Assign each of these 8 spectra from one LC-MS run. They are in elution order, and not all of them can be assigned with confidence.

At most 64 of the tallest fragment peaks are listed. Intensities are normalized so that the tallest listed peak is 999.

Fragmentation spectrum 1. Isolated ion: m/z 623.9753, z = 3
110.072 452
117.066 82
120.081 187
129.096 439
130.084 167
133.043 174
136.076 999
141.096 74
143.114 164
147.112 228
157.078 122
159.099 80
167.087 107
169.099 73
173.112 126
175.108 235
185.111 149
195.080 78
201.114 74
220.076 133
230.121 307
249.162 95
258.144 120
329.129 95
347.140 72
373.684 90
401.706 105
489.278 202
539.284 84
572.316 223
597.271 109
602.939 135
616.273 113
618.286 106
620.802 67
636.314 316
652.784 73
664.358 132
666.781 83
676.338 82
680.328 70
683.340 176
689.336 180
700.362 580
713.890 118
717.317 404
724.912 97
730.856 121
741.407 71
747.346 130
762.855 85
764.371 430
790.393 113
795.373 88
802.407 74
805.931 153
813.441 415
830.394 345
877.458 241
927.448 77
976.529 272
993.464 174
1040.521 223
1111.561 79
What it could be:
* DNSK(cam)NTLYLQM(ox)NSLR - 40%
* (cam)-DNSKNTLYLQM(ox)NSLR - 20%
* D(cam)NSKNTLYLQM(ox)NSLR - 10%
Observed mass: 1868.904 Da
Peak labels (best match):
489.278  y4
636.314  y5 +M(ox)
764.371  y6 +Q
877.458  y7 +L
1040.521  y8 +Y
616.273  b5
717.317  b6 +T
830.394  b7 +L
993.464  b8 +Y
572.316  y5-CH4SO
747.346  y6-NH3
373.684  y6-H2O^2
676.338  y11-NH3^2
802.407  a7
136.076  imm. Y

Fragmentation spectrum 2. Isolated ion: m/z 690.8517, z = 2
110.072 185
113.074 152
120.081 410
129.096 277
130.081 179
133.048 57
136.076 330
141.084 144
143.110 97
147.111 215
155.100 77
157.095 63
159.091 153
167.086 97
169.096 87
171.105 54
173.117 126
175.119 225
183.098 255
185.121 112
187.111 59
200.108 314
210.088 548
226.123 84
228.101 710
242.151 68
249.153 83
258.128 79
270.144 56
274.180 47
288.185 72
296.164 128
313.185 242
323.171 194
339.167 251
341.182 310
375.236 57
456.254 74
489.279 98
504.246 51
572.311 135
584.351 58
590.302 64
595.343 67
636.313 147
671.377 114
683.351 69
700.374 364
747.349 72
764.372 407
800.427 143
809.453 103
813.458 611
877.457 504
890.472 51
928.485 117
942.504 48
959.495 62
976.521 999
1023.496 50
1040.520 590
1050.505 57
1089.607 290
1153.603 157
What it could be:
* (+26)-NSLYLQM(ox)NSLR - 85%
Calculated monoisotopic mass: 1379.6867 Da; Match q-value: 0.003; Observed mass: 1379.689 Da
Peak labels:
175.119  y1 +R
375.236  y3 +SL
489.279  y4 +N
636.313  y5 +M(ox)
764.372  y6 +Q
877.457  y7 +L
1040.520  y8 +Y
1153.603  y9 +L
228.101  b2 +(+26)-NS
341.182  b3 +L
504.246  b4 +Y
700.374  y6-CH4SO
747.349  y6-NH3
813.458  y7-CH4SO
976.521  y8-CH4SO
1023.496  y8-NH3
1089.607  y9-CH4SO
210.088  b2-H2O
323.171  b3-H2O
313.185  a3
136.076  imm. Y

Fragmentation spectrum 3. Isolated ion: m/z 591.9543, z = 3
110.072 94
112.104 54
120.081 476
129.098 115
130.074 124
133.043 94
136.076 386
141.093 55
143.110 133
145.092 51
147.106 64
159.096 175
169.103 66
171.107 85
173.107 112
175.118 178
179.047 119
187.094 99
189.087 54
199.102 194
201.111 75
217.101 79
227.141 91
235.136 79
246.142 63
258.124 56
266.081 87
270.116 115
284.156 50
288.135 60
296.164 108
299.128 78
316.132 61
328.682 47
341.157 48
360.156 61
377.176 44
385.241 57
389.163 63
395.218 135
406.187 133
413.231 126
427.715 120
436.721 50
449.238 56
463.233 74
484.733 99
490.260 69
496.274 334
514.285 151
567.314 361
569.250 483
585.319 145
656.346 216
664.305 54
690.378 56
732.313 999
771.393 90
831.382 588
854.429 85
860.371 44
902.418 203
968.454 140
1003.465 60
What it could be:
* (+26)-LSSVTAADTAVYYC(cam)AR - 85%
Calculated monoisotopic mass: 1772.8403 Da; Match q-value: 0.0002; Observed mass: 1772.841 Da
Peak labels:
175.118  y1 +R
406.187  y3 +C(cam)A
569.250  y4 +Y
732.313  y5 +Y
831.382  y6 +V
902.418  y7 +A
1003.465  y8 +T
227.141  b2 +(+26)-LS
514.285  b5 +SVT
585.319  b6 +A
771.393  b8 +AD
389.163  y3-NH3
296.164  b3-H2O
496.274  b5-H2O
567.314  b6-H2O
854.429  b9-H2O
133.043  imm. C(cam)
136.076  imm. Y

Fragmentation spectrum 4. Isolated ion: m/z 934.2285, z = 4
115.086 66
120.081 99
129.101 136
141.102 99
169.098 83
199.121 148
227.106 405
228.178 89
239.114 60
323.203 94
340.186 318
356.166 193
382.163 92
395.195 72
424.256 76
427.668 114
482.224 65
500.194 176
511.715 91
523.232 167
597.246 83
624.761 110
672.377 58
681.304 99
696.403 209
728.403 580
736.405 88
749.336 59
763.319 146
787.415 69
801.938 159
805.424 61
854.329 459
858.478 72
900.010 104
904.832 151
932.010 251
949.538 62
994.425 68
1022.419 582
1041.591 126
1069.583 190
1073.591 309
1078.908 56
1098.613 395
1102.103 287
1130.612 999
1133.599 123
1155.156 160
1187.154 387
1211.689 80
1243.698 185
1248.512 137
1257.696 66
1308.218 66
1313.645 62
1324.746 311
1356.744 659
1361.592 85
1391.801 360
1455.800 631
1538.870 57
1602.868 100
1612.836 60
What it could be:
* THTC(cam)PPC(cam)PAPELLGGPSVFLFPPKPK(cam)DTLM(ox)ISR - 60%
* THTC(cam)PPC(cam)PAPELLGGPSVFLFPPKPKD(cam)TLM(ox)ISR - 10%
Observed mass: 3732.885 Da
Peak labels (best match):
736.405  y6
1133.599  y9 +PK(cam)D
1455.800  y12 +PPK
728.403  y12^2
1602.868  y13 +F
801.938  y13^2
858.478  y14^2 +L
932.010  y15^2 +F
1073.591  y18^2 +PSV
1102.103  y19^2 +G
1130.612  y20^2 +G
1187.154  y21^2 +L
1243.698  y22^2 +L
1308.218  y23^2 +E
1356.744  y24^2 +P
904.832  y24^3
1078.908  y29^3
239.114  b2 +TH
500.194  b4 +TC(cam)
597.246  b5 +P
854.329  b7 +PC(cam)
427.668  b7^2
1022.419  b9 +PA
511.715  b9^2
1248.512  b11 +PE
624.761  b11^2
1361.592  b12 +L
681.304  b12^2
1391.801  y12-CH4SO
696.403  y12-CH4SO^2
1538.870  y13-CH4SO
900.010  y15-CH4SO^2
1041.591  y18-CH4SO^2
1098.613  y20-CH4SO^2
1155.156  y21-CH4SO^2
1211.689  y22-CH4SO^2
1324.746  y24-CH4SO^2
994.425  a9
141.102  int(PA-CO)
169.098  int(PA)
340.186  int(PEL)
395.195  int(PAPE)
523.232  int(PPC(cam)PA)
120.081  imm. F

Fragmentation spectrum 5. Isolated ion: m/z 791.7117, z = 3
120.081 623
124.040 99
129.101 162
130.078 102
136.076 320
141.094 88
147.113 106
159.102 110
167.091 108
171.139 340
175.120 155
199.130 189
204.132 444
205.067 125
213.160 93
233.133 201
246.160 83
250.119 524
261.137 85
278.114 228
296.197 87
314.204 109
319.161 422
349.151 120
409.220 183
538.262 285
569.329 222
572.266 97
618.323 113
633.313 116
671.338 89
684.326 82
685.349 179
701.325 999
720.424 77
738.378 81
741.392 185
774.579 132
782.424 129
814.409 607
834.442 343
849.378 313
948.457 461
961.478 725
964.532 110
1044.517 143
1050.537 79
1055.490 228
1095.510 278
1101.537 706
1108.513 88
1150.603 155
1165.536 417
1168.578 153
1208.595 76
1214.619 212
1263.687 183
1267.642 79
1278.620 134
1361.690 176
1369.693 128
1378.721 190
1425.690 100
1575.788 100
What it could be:
* NYAEAK(cam)DVFLGM(ox)FLYEYAR - 50%
* NYAE(cam)AKDVFLGM(ox)FLYEYAR - 15%
* NYAEAKD(cam)VFLGM(ox)FLYEYAR - 10%
Observed mass: 2372.113 Da
Peak labels (best match):
175.120  y1 +R
246.160  y2 +A
409.220  y3 +Y
538.262  y4 +E
701.325  y5 +Y
814.409  y6 +L
961.478  y7 +F
1108.513  y8 +M(ox)
1165.536  y9 +G
1278.620  y10 +L
1425.690  y11 +F
278.114  b2 +NY
349.151  b3 +A
849.378  b7
1095.510  b9 +VF
1208.595  b10 +L
633.313  b11^2 +G
1044.517  y8-CH4SO
1101.537  y9-CH4SO
1214.619  y10-CH4SO
1361.690  y11-CH4SO
1575.788  y13-CH4SO
1055.490  b17-H2O^2
250.119  a2
120.081  imm. F
136.076  imm. Y

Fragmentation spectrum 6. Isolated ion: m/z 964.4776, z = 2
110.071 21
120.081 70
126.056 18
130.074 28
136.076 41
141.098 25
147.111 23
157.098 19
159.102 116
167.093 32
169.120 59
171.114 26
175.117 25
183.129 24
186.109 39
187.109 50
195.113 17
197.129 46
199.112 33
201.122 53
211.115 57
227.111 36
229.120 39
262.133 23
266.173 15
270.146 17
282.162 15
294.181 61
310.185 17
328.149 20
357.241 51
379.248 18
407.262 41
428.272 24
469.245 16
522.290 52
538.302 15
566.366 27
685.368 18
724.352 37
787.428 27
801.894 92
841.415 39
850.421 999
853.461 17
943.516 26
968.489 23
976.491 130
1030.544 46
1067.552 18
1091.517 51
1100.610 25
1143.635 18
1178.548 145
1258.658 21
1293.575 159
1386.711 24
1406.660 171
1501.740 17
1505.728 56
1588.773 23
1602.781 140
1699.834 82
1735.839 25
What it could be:
* (+26)-TTPPVLDSDGSFFLYSR - 85%
Calculated monoisotopic mass: 1926.9363 Da; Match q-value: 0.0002; Observed mass: 1926.941 Da
Peak labels:
175.117  y1 +R
538.302  y4 +LYS
685.368  y5 +F
976.491  y8 +GSF
1091.517  y9 +D
1178.548  y10 +S
1293.575  y11 +D
1406.660  y12 +L
1505.728  y13 +V
1602.781  y14 +P
801.894  y14^2
1699.834  y15 +P
850.421  y15^2
229.120  b2 +(+26)-TT
522.290  b5 +PPV
841.415  y15-H2O^2
201.122  a2
195.113  int(PP)
197.129  int(PV)
294.181  int(PPV)
407.262  int(PPVL)
120.081  imm. F
136.076  imm. Y

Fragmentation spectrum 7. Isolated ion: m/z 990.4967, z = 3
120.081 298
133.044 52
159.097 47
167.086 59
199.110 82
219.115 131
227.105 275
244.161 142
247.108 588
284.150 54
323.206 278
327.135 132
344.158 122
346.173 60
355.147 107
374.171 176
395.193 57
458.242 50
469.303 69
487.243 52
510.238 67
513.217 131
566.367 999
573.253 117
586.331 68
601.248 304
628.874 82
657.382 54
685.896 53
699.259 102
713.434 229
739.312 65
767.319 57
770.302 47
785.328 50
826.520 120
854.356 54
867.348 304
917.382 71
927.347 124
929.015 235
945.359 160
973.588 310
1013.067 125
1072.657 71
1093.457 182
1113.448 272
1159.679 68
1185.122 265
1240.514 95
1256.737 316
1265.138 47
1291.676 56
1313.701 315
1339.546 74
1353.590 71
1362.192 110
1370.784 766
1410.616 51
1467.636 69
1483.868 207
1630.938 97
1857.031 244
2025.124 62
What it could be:
* (+26)-YGPPC(cam)PSC(cam)PAPEFLGGPSVFLFPPKPK - 90%
Calculated monoisotopic mass: 2968.4656 Da; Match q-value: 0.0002; Observed mass: 2968.468 Da
Peak labels:
566.367  y5
713.434  y6 +F
826.520  y7 +L
973.588  y8 +F
1072.657  y9 +V
1159.679  y10 +S
1256.737  y11 +P
628.874  y11^2
657.382  y12^2 +G
1370.784  y13 +G
685.896  y13^2
1483.868  y14 +L
1630.938  y15 +F
1857.031  y17 +PE
929.015  y17^2
2025.124  y19 +PA
1013.067  y19^2
1185.122  y22^2 +PSC(cam)
1265.138  y23^2 +C(cam)
1362.192  y25^2 +PP
247.108  b2 +(+26)-YG
344.158  b3 +P
601.248  b5 +PC(cam)
785.328  b7 +PS
945.359  b8 +C(cam)
1113.448  b10 +PA
1339.546  b12 +PE
767.319  b7-H2O
927.347  b8-H2O
219.115  a2
573.253  a5
199.110  int(PE-CO)
227.105  int(PE)
323.206  int(PPK)
374.171  int(PEF)
395.193  int(PAPE)
513.217  int(PSC(cam)PA)
699.259  int(PPC(cam)PSC(cam))
120.081  imm. F
133.044  imm. C(cam)

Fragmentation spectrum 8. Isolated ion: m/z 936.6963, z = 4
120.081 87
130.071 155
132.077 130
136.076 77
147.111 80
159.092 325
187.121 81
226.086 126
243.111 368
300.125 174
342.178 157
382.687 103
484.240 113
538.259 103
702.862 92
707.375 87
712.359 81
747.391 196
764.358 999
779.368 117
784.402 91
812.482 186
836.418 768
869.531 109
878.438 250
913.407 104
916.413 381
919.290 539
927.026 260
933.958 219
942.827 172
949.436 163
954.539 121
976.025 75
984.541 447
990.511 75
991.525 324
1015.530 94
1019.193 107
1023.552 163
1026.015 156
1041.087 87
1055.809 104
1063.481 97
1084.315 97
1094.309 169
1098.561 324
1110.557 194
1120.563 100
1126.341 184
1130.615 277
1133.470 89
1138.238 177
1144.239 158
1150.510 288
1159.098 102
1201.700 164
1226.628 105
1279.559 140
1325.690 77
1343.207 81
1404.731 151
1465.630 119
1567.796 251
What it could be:
* NQVSLTC(cam)LVK(cam)GFYPSDIAVEWESNGQPENNYK - 70%
Observed mass: 3742.756 Da
Peak labels:
147.111  y1 +K
538.259  y4 +NNY
764.358  y6 +PE
382.687  y6^2
949.436  y8 +GQ
1063.481  y9 +N
1150.510  y10 +S
1279.559  y11 +E
1465.630  y12 +W
243.111  b2 +NQ
342.178  b3 +V
1015.530  b9
1404.731  b12 +K(cam)GF
702.862  b12^2
1567.796  b13 +Y
784.402  b13^2
933.958  b16^2 +PSD
990.511  b17^2 +I
1026.015  b18^2 +A
1133.470  y10-NH3
226.086  b2-NH3
484.240  int(PSDIA)
120.081  imm. F
136.076  imm. Y
159.092  imm. W

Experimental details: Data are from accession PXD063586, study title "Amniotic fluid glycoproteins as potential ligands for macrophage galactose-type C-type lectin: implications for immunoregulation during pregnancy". Derived from Homo sapiens. Sample details: material: amniotic fluid. Enzymatic digestion was performed using trypsin. Recorded on Orbitrap Exploris 480.